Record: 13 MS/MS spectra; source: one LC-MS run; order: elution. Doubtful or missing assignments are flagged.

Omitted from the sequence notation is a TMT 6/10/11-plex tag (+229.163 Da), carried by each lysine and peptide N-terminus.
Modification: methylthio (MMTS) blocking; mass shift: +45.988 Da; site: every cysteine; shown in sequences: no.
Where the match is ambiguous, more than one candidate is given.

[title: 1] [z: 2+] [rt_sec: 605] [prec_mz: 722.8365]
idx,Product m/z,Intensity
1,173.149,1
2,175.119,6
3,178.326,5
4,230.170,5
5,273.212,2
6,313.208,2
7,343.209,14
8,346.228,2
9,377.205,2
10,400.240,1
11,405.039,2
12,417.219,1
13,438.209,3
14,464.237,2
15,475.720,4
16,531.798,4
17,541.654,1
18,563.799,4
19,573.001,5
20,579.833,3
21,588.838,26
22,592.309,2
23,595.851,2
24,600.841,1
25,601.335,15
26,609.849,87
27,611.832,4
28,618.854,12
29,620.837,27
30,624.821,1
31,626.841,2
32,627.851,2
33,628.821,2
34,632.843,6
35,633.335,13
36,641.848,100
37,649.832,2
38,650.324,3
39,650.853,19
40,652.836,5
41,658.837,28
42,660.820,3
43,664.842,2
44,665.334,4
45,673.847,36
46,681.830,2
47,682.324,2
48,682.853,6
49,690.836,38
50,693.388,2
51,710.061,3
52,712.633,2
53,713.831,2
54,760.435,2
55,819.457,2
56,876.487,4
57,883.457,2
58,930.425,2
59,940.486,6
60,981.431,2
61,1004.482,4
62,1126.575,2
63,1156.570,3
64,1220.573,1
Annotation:
mz,ion
175.119,y1 +R
343.209,y3 +PA
981.431,y8
377.205,b1 +M(ox)
464.237,b2 +S
883.457,y8-H3PO4
400.240,b2-CH4SO
1004.482,b7-H3PO4
673.847,prec-H3PO4 2+
690.836,prec-CH4SO 2+
713.831,prec-H2O 2+
230.170,intact tag
Peptide candidates: {"M(ox)SPARM(ox)S(ph)PAR": "90%"}
Error: +1.2 ppm; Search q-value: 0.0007

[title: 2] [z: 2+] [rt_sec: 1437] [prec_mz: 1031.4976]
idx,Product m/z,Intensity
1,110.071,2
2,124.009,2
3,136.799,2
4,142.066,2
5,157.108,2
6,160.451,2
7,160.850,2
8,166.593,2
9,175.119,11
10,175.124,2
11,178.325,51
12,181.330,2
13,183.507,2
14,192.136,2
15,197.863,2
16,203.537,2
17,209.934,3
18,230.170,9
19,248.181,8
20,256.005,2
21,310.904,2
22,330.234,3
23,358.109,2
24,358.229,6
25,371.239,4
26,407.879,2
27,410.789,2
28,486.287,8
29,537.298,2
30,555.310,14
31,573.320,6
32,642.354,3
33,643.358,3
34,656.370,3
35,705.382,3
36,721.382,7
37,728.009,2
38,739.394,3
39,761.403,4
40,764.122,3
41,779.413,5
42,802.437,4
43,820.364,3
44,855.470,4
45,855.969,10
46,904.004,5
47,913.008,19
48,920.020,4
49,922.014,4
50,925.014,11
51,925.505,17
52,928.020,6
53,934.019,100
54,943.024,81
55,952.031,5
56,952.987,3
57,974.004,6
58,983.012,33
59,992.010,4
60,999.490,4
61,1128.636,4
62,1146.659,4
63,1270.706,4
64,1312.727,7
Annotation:
mz,ion
175.119,y1 +R
371.239,y3 +PV
642.354,y6 +SPS
779.413,y7 +H
358.229,b1 +Q
486.287,b2 +Q
157.108,y1-H2O
761.403,y7-H2O
1128.636,y10-NH3
656.370,y12-H3PO4 2+
555.310,b3-H3PO4
330.234,a1
110.071,immonium H
230.170,intact tag
Peptide candidates: {"QQS(ph)PS(ph)PIRHSPSPVR": "80%"}

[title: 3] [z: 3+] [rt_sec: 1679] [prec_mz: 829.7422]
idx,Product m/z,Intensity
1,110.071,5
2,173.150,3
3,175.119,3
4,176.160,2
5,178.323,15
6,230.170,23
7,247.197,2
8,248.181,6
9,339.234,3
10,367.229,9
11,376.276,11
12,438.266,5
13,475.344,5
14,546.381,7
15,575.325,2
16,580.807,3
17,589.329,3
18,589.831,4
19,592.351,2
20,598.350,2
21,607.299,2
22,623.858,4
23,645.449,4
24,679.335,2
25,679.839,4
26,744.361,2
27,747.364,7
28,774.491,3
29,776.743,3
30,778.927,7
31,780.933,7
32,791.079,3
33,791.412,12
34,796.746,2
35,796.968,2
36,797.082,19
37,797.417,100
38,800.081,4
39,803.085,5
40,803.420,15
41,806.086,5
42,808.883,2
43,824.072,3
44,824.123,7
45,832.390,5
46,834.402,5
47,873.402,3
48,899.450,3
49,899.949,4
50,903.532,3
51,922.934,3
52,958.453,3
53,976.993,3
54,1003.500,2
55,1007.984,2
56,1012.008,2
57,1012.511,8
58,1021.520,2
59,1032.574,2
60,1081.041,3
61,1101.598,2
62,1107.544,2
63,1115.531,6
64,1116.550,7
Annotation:
mz,ion
175.119,y1 +R
747.364,y7
1115.531,y11
598.350,b3 +RPD
589.329,b10-H3PO4 2+
797.417,b14-H2O 2+
1007.984,b18-NH3 2+
797.082,prec-H3PO4 3+
824.072,prec-NH3 3+
110.071,immonium H
230.170,intact tag
589.831,b10-H3PO4 2+ isotope
Peptide candidates: {"RPDAPAASLS(ph)PPAAEPGHSGHR": "40%", "RPDAPAAS(ph)LSPPAAEPGHSGHR": "20%"}
Localization is not certain.

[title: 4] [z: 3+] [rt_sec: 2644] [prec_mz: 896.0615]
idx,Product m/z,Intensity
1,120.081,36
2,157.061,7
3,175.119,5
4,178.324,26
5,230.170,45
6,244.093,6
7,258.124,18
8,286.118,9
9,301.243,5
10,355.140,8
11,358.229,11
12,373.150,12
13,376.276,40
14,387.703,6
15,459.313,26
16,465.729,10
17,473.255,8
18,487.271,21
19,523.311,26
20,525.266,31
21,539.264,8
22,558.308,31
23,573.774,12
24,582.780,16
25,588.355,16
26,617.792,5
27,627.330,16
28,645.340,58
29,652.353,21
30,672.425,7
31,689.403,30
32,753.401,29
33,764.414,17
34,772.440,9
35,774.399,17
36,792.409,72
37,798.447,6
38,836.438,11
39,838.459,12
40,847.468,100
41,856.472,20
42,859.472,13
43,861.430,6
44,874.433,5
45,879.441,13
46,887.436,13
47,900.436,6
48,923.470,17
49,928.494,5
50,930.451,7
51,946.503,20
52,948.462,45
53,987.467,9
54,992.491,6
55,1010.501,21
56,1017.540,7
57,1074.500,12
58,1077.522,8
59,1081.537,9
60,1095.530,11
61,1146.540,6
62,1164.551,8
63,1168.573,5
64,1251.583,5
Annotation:
mz,ion
376.276,y1 +K
523.311,y2 +M(ox)
652.353,y3 +E
753.401,y4 +T
900.436,y5 +M(ox)
987.467,y6 +S
1074.500,y7 +S
358.229,b1 +Q
487.271,b2 +E
558.308,b3 +A
645.340,b4 +S
792.409,b5 +F
879.441,b6 +S
459.313,y2-CH4SO
588.355,y3-CH4SO
689.403,y4-CH4SO
836.438,y5-CH4SO
923.470,y6-CH4SO
1010.501,y7-CH4SO
1081.537,y8-CH4SO
1168.573,y9-CH4SO
627.330,b4-H2O
774.399,b5-H2O
861.430,b6-H2O
948.462,b7-H3PO4
1095.530,b8-H3PO4
764.414,a5
120.081,immonium F
230.170,intact tag
Peptide candidates: {"QEASFSS(ph)FSSSSASSM(ox)TEM(ox)K": "50%", "QEASFSSFS(ph)SSSASSM(ox)TEM(ox)K": "15%", "QEASFSSFSS(ph)SSASSM(ox)TEM(ox)K": "10%", "QEASFSSFSSS(ph)SASSM(ox)TEM(ox)K": "10%"}
Localization is not certain.

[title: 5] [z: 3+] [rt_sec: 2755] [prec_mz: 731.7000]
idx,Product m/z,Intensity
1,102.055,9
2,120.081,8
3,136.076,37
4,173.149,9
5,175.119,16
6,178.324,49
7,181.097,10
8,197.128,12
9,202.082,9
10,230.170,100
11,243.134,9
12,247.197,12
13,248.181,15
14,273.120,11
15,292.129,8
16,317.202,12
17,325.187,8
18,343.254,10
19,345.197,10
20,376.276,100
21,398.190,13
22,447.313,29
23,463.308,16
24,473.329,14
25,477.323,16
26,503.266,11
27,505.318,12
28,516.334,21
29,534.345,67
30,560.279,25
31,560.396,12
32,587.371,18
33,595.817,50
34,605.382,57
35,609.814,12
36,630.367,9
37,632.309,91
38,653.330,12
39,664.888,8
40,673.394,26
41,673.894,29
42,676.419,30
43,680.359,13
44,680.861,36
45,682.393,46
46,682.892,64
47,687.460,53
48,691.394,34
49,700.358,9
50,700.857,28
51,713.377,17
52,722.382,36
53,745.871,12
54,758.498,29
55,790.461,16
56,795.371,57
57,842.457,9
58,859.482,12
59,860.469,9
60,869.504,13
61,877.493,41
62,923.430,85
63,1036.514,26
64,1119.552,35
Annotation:
mz,ion
376.276,y1 +K
477.323,y2 +T
534.345,y3 +G
605.382,y4 +A
676.419,y5 +A
790.461,y6 +N
877.493,y7 +S
345.197,b1 +D
503.266,b3 +TG
632.309,b4 +E
795.371,b5 +Y
923.430,b6 +Q
1036.514,b7 +L
516.334,y3-H2O
587.371,y4-H2O
859.482,y7-H2O
860.469,y7-NH3
1119.552,b8-H3PO4
317.202,a1
202.082,int SN
273.120,int SNA
292.129,int YQ
102.055,immonium E
136.076,immonium Y
230.170,intact tag
Peptide candidates: {"DTGEYQLT(ph)VSNAAGTK": "99%"}
Error: +0.6 ppm; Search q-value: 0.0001

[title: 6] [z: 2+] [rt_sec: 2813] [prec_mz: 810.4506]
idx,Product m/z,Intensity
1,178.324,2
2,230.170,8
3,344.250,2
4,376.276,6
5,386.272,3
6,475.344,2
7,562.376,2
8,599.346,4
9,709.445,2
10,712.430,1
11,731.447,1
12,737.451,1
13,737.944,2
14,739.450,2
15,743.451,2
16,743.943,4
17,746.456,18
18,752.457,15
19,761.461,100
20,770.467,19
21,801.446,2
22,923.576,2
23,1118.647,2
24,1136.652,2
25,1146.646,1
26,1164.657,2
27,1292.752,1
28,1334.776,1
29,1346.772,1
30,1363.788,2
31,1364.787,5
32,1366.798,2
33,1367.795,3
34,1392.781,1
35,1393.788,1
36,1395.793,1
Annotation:
mz,ion
376.276,y1 +K
475.344,y2 +V
562.376,y3 +S
709.445,y4 +F
923.576,y6 +IT
386.272,b1 +R
1136.652,y9-H3PO4
599.346,b4-H3PO4
712.430,b5-H3PO4
1146.646,b9-H3PO4
761.461,prec-H3PO4 2+
801.446,prec-H2O 2+
230.170,intact tag
Peptide candidates: {"RGSS(ph)ITFSVK": "60%", "RGS(ph)SITFSVK": "40%"}
Localization is not certain.

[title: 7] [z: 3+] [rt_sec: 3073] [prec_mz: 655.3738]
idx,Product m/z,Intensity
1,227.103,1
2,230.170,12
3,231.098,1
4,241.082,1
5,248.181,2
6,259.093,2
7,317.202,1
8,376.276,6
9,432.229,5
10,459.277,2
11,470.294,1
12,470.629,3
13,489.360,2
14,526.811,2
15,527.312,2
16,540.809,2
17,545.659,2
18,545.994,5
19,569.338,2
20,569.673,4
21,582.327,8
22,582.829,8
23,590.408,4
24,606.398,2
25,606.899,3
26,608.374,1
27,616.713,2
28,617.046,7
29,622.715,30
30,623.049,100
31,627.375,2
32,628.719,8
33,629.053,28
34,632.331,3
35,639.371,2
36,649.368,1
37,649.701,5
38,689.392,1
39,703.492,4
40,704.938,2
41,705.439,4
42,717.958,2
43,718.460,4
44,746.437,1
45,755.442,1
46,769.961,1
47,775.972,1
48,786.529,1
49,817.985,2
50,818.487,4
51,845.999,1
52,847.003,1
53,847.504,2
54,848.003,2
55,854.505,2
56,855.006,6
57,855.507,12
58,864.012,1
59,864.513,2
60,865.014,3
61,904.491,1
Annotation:
mz,ion
376.276,y1 +K
489.360,y2 +L
590.408,y3 +T
703.492,y4 +I
317.202,b1 +S
432.229,b2 +D
459.277,b5 2+ +AGK
540.809,b6 2+ +Y
786.529,y5-H3PO4
717.958,y9-H3PO4 2+
582.327,b7-H3PO4 2+
689.392,b9-H3PO4 2+
622.715,prec-H3PO4 3+
649.368,prec-H2O 3+
649.701,prec-NH3 3+
230.170,intact tag
582.829,b7-H3PO4 2+ isotope
Peptide candidates: {"SDAGKYT(ph)ITLK": "99%"}
Error: -0.2 ppm; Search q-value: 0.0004

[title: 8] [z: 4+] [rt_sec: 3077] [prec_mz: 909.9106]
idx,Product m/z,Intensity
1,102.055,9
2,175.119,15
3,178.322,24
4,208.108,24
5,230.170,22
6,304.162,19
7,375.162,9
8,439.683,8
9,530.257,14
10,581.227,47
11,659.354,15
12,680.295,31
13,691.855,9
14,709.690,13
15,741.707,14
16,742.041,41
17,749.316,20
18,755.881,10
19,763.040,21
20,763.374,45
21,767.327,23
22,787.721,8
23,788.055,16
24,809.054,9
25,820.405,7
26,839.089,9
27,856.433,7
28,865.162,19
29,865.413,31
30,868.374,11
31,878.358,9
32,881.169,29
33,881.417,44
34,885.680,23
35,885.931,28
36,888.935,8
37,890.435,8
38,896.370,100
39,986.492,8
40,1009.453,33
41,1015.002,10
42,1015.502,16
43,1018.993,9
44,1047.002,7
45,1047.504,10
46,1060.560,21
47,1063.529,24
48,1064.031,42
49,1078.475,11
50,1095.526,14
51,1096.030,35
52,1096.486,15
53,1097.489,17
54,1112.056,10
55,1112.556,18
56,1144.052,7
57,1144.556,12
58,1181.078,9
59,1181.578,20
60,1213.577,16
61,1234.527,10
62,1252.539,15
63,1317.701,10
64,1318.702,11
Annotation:
mz,ion
175.119,y1 +R
304.162,y2 +E
530.257,y4 +PE
755.881,y10 2+
1047.002,y15 2+
1095.526,y16 2+ +P
1144.052,y17 2+ +P
763.040,y17 3+
581.227,b3 +CSD
680.295,b4 +V
767.327,b5 +S
896.370,b6 +E
1009.453,b7 +L
1096.486,b8 +S
1317.701,y9-CH4SO
1015.002,y15-CH4SO 2+
1063.529,y16-CH4SO 2+
1112.056,y17-CH4SO 2+
749.316,b5-H2O
878.358,b6-H2O
1078.475,b8-H2O
1252.539,b10-H3PO4
868.374,a6
102.055,immonium E
230.170,intact tag
763.374,y17 3+ isotope
1015.502,y15-CH4SO 2+ isotope
1047.504,y15 2+ isotope
1064.031,y16-CH4SO 2+ isotope
1096.030,y16 2+ isotope
1097.489,b8 isotope
1112.556,y17-CH4SO 2+ isotope
1144.556,y17 2+ isotope
1318.702,y9-CH4SO isotope
Peptide candidates: {"CSDVSELSSS(ph)PPGPYHQEPYM(ox)SKPEER": "85%", "CSDVSELSS(ph)SPPGPYHQEPYM(ox)SKPEER": "10%"}
Localization is not certain.
Error: +3.0 ppm

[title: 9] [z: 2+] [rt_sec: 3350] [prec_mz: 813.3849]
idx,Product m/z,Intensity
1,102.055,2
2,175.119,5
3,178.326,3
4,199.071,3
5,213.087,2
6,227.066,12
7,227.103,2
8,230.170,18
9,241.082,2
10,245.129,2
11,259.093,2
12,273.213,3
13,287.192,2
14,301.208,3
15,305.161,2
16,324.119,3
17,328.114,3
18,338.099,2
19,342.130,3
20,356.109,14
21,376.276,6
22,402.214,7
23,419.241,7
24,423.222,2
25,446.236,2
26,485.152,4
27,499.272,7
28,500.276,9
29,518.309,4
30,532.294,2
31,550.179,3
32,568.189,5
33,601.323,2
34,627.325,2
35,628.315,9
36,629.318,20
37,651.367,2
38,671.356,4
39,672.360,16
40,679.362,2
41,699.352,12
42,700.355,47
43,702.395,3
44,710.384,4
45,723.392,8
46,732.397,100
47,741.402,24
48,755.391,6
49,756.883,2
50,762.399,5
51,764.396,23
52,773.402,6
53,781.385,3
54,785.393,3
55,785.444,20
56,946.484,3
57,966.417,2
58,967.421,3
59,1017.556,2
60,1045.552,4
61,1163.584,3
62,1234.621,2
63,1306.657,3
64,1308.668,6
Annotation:
mz,ion
175.119,y1 +R
419.241,y3 +PF
518.309,y4 +V
301.208,b1 +A
532.294,b4 +GSS
679.362,b5 +F
305.161,y2-NH3
402.214,y3-NH3
702.395,y6-CH4SO
762.399,b6-H3PO4
273.213,a1
651.367,a5
764.396,prec-H3PO4 2+
781.385,prec-CH4SO 2+
230.170,intact tag
Peptide candidates: {"AGSSFT(ph)M(ox)TVPFR": "70%", "AGSSFTM(ox)T(ph)VPFR": "20%"}
Localization is not certain.

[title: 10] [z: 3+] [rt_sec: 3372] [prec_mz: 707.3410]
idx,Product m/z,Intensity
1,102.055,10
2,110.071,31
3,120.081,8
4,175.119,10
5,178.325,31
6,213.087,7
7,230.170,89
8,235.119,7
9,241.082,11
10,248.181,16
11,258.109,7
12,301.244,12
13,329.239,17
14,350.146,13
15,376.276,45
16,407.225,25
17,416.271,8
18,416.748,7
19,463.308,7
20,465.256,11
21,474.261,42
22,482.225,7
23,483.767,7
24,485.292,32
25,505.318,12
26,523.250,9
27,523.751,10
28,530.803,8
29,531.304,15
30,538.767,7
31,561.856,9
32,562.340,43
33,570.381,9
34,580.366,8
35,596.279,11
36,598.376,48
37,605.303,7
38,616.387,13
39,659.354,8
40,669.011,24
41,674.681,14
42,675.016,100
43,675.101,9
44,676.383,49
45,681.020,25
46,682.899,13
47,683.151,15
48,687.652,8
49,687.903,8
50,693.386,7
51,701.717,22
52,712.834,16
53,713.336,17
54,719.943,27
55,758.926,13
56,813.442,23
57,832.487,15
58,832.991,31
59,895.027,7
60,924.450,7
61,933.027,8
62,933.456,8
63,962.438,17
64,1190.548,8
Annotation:
mz,ion
376.276,y1 +K
505.318,y2 +E
562.340,y3 +G
676.383,y4 +N
813.442,y5 +H
407.225,y5 2+
962.438,y6 +C
1190.548,y8 +DL
712.834,y10 2+ +PH
329.239,b1 +V
416.271,b2 +S
523.250,b7 2+
659.354,y4-NH3
485.292,b3-H3PO4
598.376,b4-H3PO4
832.487,b6-H3PO4
416.748,b6-H3PO4 2+
474.261,b7-H3PO4 2+
530.803,b8-H3PO4 2+
605.303,b9-H3PO4 2+
301.244,a1
674.681,prec-H3PO4 3+
235.119,int PH
350.146,int PHD
102.055,immonium E
110.071,immonium H
230.170,intact tag
523.751,b7 2+ isotope
713.336,y10 2+ isotope
Peptide candidates: {"VSS(ph)IPHDLCHNGEK": "98%"}
Error: +0.7 ppm; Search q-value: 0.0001

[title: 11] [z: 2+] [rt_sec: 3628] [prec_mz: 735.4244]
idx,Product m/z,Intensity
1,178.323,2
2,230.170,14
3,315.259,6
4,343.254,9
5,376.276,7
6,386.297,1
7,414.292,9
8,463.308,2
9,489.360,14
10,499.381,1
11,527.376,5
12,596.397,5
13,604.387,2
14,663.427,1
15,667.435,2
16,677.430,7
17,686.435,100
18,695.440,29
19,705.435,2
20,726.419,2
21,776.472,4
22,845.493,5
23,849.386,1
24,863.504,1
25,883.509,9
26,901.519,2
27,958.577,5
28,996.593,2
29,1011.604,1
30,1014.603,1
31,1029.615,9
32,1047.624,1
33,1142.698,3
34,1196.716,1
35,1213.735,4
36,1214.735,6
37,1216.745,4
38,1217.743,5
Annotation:
mz,ion
376.276,y1 +K
489.360,y2 +L
604.387,y3 +D
705.435,y4 +T
776.472,y5 +A
343.254,b1 +I
414.292,b2 +A
527.376,b3 +L
845.493,y6-H3PO4
958.577,y7-H3PO4
1029.615,y8-H3PO4
596.397,b4-H3PO4
667.435,b5-H3PO4
883.509,b7-H3PO4
996.593,b8-H3PO4
315.259,a1
386.297,a2
499.381,a3
686.435,prec-H3PO4 2+
726.419,prec-H2O 2+
230.170,intact tag
Peptide candidates: {"IALS(ph)ATDLK": "99%"}
Error: +2.3 ppm

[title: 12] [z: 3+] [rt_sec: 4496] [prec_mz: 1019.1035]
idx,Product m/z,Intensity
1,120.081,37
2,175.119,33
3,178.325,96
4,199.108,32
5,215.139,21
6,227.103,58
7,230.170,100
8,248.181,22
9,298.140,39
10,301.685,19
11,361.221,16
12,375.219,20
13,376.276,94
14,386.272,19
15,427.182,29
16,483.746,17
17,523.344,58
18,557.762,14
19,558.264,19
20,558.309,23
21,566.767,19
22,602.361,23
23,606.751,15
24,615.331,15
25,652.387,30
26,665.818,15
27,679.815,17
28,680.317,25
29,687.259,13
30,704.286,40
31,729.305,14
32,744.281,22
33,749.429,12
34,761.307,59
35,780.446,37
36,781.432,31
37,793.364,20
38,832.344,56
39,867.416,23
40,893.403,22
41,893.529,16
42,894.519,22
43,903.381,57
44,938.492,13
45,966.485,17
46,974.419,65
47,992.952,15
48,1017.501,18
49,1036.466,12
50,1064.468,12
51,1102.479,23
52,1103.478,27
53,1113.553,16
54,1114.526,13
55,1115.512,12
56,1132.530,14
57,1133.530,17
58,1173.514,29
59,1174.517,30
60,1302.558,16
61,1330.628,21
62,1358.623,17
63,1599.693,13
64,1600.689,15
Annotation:
mz,ion
175.119,y1 +R
704.286,y6
761.307,y7 +G
832.344,y8 +A
903.381,y9 +A
974.419,y10 +A
1102.479,y11 +Q
1173.514,y12 +A
1302.558,y13 +E
1599.693,y16 +PEA
386.272,b1 +R
687.259,y6-NH3
744.281,y7-NH3
602.361,b3-H3PO4
301.685,b3-H3PO4 2+
749.429,b4-H3PO4
375.219,b4-H3PO4 2+
1132.530,b7-H3PO4
566.767,b7-H3PO4 2+
606.751,b7-H2O 2+
1358.623,b9-H3PO4
679.815,b9-H3PO4 2+
1103.478,b17-H2O 2+
298.140,int PEA
427.182,int EPEA
120.081,immonium F
230.170,intact tag
680.317,b9-H3PO4 2+ isotope
1133.530,b7-H3PO4 isotope
1174.517,y12 isotope
1600.689,y16 isotope
Peptide candidates: {"RFS(ph)FCFSPEPEAEAQAAAGPGPCER": "98%"}
Error: +4.9 ppm; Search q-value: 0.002

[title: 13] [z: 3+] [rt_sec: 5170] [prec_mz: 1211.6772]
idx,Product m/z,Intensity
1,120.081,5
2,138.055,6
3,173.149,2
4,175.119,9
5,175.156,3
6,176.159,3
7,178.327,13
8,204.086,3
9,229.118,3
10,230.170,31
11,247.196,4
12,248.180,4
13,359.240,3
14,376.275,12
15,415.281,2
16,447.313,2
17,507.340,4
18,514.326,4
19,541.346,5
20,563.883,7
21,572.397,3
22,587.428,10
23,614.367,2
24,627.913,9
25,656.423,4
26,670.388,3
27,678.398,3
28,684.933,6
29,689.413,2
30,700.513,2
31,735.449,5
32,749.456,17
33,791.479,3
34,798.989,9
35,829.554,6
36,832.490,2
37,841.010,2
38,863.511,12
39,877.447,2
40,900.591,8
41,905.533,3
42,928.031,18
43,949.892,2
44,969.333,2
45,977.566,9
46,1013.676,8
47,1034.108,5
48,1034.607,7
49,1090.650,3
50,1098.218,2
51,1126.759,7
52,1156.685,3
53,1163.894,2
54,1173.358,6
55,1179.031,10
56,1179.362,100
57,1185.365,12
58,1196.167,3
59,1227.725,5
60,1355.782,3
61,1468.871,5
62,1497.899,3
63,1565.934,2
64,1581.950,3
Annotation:
mz,ion
175.119,y1 +R
359.240,y3 +LA
587.428,b1 +K
700.513,b2 +L
829.554,b3 +E
415.281,b3 2+
900.591,b4 +A
1013.676,b5 +L
507.340,b5 2+
1126.759,b6 +L
563.883,b6 2+
627.913,b7 2+ +Q
656.423,b8 2+ +G
684.933,b9 2+ +G
1497.899,b10 +E
749.456,b10 2+
798.989,b11 2+ +V
863.511,b12 2+ +E
928.031,b13 2+ +E
977.566,b14 2+ +V
1034.108,b15 2+ +I
1090.650,b16 2+ +L
541.346,y5-H3PO4
670.388,y6-H3PO4
514.326,y7-H3PO4 2+
1156.685,y8-H3PO4
1227.725,y9-H3PO4
614.367,y9-H3PO4 2+
1355.782,y10-H3PO4
678.398,y10-H3PO4 2+
1468.871,y11-H3PO4
1581.950,y12-H3PO4
791.479,y12-H3PO4 2+
841.010,y13-H3PO4 2+
905.533,y14-H3PO4 2+
1179.031,prec-H3PO4 3+
229.118,int EV
230.170,intact tag
1034.607,b15 2+ isotope
Peptide candidates: {"KLEALLQGGEVEEVILQAEKELS(ph)LAR": "90%"}
Error: -8.6 ppm; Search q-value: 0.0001

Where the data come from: Material from Mus musculus was analysed. Experimental condition: strain: C57BL/6J; material: quadriceps muscle; extract: TiO2 phosphopeptide enrichment (acetyl-lysine flow-through); sex: male; mixed groups: young, aged, aged + Corylin, pooled reference. The sample was digested using trypsin. Spectra from Orbitrap Fusion Lumos.